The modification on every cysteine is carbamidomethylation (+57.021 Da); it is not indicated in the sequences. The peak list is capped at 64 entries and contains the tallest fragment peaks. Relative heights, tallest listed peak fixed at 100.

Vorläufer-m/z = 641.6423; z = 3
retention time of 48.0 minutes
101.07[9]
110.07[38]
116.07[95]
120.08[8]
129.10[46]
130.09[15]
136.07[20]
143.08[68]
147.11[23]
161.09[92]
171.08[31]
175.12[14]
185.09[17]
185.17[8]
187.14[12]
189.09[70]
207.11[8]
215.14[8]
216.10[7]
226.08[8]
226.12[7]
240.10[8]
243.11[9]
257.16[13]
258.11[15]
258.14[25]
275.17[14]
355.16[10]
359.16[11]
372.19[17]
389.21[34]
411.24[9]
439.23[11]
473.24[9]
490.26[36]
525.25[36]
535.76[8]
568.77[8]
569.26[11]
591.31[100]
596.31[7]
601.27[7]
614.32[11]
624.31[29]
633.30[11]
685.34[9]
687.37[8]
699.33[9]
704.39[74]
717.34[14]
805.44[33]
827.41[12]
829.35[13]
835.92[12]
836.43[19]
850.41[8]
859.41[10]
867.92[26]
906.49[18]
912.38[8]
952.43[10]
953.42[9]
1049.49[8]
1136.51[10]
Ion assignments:
147.11: y1 +K
275.17: y2 +Q
389.21: y3 +N
490.26: y4 +T
591.31: y5 +T
704.39: y6 +L
805.44: y7 +T
906.49: y8 +T
867.92: y15²⁺
189.09: b2 +ST
717.34: b13²⁺
129.10: y1-H2O
130.09: y1-NH3
257.16: y2-H2O
258.14: y2-NH3
372.19: y3-NH3
473.24: y4-NH3
687.37: y6-NH3
835.92: y15-CH4SO²⁺
859.41: y15-NH3²⁺
171.08: b2-H2O
258.11: b3-H2O
359.16: b4-H2O
161.09: a2
187.14: internal-TL-CO
215.14: internal-TL
216.10: internal-TN
243.11: internal-NQ
439.23: internal-STLH
101.07: imm Q
110.07: imm H
Peptide call: STSTLHT[+27.9949]NM[+15.9949]TTLTTNQK, 80%
Neutral mass: 1921.905 Da

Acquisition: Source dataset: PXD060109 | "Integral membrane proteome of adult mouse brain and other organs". Sampled organism(s): Mus musculus. Conditions of this sample: genotype: wild type; material: heart; extract: integral membrane fraction (carbonate-extracted); time: adult. The protease used was trypsin.